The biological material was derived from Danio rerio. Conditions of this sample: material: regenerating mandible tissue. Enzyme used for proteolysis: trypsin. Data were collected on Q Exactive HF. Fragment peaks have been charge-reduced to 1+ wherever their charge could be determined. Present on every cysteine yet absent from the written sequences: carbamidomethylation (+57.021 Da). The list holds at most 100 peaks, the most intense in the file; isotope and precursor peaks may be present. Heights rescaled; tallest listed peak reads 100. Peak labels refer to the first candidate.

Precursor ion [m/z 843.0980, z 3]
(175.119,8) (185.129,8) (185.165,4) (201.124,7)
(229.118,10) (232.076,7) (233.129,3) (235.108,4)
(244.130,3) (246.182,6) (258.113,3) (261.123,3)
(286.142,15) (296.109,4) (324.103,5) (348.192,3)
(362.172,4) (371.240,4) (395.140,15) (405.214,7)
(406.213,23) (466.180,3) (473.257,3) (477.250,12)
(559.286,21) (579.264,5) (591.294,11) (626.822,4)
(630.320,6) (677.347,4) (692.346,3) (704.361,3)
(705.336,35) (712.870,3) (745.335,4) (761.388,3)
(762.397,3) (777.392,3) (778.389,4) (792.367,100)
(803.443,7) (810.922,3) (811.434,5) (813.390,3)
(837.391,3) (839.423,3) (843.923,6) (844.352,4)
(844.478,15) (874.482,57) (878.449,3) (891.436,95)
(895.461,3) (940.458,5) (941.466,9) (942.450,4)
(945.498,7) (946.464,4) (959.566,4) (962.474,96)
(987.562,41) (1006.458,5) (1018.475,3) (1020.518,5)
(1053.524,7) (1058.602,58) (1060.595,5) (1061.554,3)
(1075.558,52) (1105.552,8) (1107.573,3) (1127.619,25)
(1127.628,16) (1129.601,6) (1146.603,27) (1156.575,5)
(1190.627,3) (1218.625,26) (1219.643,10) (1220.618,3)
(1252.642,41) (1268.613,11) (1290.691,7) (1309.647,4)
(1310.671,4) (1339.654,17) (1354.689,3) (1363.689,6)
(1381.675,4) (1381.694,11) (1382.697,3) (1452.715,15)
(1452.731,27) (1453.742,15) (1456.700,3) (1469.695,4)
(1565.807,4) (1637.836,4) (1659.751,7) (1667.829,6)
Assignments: 185.129 internal AI, 232.076 internal AC, 233.129 internal PY-CO, 235.108 internal YA, 244.130 internal TAA, 246.182 y2, 261.123 internal PY, 296.109 internal CY-CO, 324.103 internal CY, 348.192 internal YAL, 362.172 internal PYT, 371.240 b3, 395.140 internal ACY, 406.213 y3, 477.250 y4, 591.294 y5, 705.336 y6, 792.367 y7, 803.443 b7, 874.482 b8, 891.436 y8, 940.458 y18-NH3 2+, 959.566 a9, 962.474 y9, 987.562 b9, 1058.602 b10, 1075.558 y10, 1146.603 y11, 1218.625 b11, 1309.647 y12, 1363.689 b12-H2O, 1381.694 b12, 1382.697 b12 13C, 1452.731 b13, 1453.742 b13 13C, 1469.695 y13, 1565.807 b14
What it could be:
1) LTRPYTAAIACYALAVSNNACVK | 0.99
Mass error: -0.1 ppm; Measured neutral mass: 2526.272 Da; Order not shown by the fragments: L1-R3, P4-A7, V22-K23